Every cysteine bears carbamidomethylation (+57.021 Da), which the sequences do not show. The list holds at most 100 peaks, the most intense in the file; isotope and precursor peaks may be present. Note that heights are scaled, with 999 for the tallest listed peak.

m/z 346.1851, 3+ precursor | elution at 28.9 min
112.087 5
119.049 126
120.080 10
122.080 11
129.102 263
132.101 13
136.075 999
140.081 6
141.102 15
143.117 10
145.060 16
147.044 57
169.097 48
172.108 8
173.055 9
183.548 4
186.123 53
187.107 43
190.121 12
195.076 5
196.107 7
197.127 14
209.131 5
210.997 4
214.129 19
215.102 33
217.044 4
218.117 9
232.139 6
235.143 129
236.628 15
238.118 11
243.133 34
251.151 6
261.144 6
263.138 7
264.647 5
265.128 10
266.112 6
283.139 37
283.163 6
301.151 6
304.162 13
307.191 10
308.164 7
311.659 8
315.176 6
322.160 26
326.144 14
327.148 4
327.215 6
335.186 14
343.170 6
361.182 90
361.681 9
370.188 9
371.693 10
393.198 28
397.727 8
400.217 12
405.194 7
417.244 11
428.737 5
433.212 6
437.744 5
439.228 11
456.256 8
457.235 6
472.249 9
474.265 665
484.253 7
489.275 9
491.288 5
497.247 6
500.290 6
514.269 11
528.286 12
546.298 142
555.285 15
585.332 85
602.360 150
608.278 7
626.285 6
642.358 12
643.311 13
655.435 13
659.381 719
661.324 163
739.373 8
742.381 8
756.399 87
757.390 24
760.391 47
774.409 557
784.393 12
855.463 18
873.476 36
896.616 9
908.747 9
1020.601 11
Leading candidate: YVDGKGREL
Assignment confidence: firm, 99%
Mods: none
Formula: C45H73N13O15
Monoisotopic mass: 1035.5349 Da
Bond coverage: 8 of 8
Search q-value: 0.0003
Protein match: Spectrin alpha chain, non-erythrocytic 1 (SPTAN1, Q13813)
Position in protein: 2448-2456
Precursor neutral mass: 1035.533 Da
Order taken from the database: none
Explained peaks:
112.087,R-NH3 immonium
132.101,y1
136.075,Y immonium
145.060,DG-CO internal
173.055,DG internal
186.123,GK internal
187.107,VD-CO internal
214.129,GR internal
215.102,VD internal
235.143,a2
243.133,y2-H2O
261.144,y2
263.138,b2
301.151,DGK internal
343.170,GRE internal
400.217,y3-NH3
417.244,y3
456.256,y4-H2O
457.235,y4-NH3
474.265,y4
585.332,y5-NH3
602.360,y5
642.358,y6-NH3
659.381,y6
756.399,y7-H2O
774.409,y7
855.463,y8-H2O
873.476,y8

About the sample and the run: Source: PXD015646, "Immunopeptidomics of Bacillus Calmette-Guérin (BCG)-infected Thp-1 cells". Digestion enzyme: none used. Source instrument: Orbitrap Fusion Lumos.